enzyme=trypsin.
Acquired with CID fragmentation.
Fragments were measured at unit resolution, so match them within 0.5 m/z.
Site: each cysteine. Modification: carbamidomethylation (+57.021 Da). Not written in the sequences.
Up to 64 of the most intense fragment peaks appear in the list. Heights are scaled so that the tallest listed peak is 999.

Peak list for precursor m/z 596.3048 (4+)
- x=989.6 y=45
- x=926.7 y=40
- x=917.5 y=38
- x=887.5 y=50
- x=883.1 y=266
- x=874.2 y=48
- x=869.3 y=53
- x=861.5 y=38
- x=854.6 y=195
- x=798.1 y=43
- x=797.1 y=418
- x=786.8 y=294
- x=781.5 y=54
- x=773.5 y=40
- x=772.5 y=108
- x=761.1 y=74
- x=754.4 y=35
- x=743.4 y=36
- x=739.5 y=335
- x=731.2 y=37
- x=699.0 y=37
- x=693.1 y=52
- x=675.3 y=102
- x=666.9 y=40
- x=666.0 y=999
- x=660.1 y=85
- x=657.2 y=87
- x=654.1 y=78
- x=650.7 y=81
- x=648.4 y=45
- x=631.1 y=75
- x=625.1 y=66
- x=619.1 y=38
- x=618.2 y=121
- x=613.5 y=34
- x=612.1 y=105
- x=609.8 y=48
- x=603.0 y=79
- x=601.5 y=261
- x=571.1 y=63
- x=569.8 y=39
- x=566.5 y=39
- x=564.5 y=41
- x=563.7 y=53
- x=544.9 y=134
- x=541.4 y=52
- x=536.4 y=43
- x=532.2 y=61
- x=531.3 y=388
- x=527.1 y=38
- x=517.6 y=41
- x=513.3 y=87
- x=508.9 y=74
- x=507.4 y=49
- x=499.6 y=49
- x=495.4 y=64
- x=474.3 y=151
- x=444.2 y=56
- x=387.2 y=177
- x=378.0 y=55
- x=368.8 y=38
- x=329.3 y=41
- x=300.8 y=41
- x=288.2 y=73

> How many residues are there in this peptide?
21 residues in total.

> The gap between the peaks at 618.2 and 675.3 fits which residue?
The interval measures 57.1 and matches glycine (G), residue mass 57.0.

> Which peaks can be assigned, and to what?
288.2	y2
387.2	y3
474.3	y4
513.3	y5-H2O
531.3	y5
532.2	y5 isotope
544.9	b9^2+
601.5	b10^2+
618.2	y6
619.1	y6 isotope
666.0	b11^2+
675.3	y7
739.5	b12^2+
797.1	b13^2+
854.6	b14^2+
883.1	b15^2+

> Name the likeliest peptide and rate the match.
KVSNQRFEVIEFDDGSGSVLR, 0.99

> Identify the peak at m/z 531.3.
m/z 531.3 corresponds to y5, i.e. the last 5 residues (GSVLR), charge 1+.